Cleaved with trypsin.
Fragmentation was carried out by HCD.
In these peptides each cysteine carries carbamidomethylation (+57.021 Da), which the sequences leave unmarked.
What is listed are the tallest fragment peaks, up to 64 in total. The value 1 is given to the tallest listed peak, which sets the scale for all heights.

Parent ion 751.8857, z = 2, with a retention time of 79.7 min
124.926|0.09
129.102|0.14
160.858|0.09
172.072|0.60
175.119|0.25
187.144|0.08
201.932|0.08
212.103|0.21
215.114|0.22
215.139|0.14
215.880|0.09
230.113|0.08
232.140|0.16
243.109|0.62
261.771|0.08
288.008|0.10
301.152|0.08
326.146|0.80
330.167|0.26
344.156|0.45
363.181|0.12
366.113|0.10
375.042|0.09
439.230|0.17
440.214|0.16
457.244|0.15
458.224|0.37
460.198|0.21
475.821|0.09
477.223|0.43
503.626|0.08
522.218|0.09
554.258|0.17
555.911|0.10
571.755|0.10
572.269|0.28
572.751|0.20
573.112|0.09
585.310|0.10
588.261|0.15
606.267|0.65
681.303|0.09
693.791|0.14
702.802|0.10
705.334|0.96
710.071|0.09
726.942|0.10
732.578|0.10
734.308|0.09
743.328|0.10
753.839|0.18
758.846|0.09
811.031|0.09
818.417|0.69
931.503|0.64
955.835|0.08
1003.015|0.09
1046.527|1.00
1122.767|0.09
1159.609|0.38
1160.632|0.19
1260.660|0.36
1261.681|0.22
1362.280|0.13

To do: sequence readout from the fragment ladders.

The 2+ precursor ion, m/z 751.8857, has neutral mass 1501.757 Da.

y ladder (C-terminus first), start = water + proton (19.018):
y1 175.119: +156.101 = R
y2 232.140: +57.021 = G
y3 363.181: +131.041 = M
y4 477.223: +114.042 = N
y5 606.267: +129.044 = E
y6 705.334: +99.067 = V
y7 818.417: +113.083 = L/I
y8 931.503: +113.086 = L/I
y9 1046.527: +115.024 = D
y10 1159.609: +113.082 = L/I
y11 1260.660: +101.051 = T
What is left from the last y ion to MH+: 242.10 = a gap that fits N + Q (order open)

b fragments, read from the N-terminus, starting with one proton (1.007):
b2 172.072: +171.065 = a gap that fits G + N (order open)
b3 243.109: +71.037 = A
b4 344.156: +101.047 = T
b5 457.244: +113.088 = L/I
b6 572.269: +115.025 = D

Reading, N- to C-terminus: <171.065>ATLDLLVENMGR (unresolved stretches are given as masses). Any L could be I.

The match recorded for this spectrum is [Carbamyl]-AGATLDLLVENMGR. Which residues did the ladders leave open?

171.065 Da is [Carbamyl]-AG, whose residues add up to 171.064.
Whole peptide: calculated 1501.756 Da, measured 1501.757.

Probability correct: 99%
Explained peaks: 172.072 (b2) | 175.119 (y1) | 187.144 (int(TL-CO)) | 212.103 (int(GAT-H2O)) | 215.114 (a3) | 215.139 (int(TL)) | 230.113 (int(GAT)) | 232.140 (y2) | 243.109 (b3) | 326.146 (b4-H2O) | 330.167 (int(TLD)) | 344.156 (b4) | 363.181 (y3) | 439.230 (b5-H2O) | 457.244 (b5) | 460.198 (y4-NH3) | 477.223 (y4) | 554.258 (b6-H2O) | 572.269 (b6) | 588.261 (y5-H2O) | 606.267 (y5) | 705.334 (y6) | 818.417 (y7) | 931.503 (y8) | 1046.527 (y9) | 1159.609 (y10) | 1260.660 (y11)